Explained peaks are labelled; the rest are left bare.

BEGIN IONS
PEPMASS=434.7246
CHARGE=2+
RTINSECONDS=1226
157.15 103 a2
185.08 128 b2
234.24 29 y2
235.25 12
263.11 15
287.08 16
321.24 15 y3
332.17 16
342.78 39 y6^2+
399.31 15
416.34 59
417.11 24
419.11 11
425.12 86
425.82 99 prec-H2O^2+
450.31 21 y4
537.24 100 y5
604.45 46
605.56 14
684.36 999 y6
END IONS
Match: AIFSESSK
P(correct): 0.99
Modified residues: none; Chemical formula: C38H61N9O14; Calculated mass: 867.4338 Da; Bonds covered: 5 of 7; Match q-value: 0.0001; Observed mass: 867.435 Da; Residues the ladder does not order: A1-I2, S7-K8

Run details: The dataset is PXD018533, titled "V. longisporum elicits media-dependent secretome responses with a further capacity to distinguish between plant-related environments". The sample was taken from Verticillium longisporum. Proteolytic enzyme: trypsin. Instrument used: LTQ Orbitrap Velos. Fragmentation used: CID. MS2 resolution: low (0.5 m/z tolerance).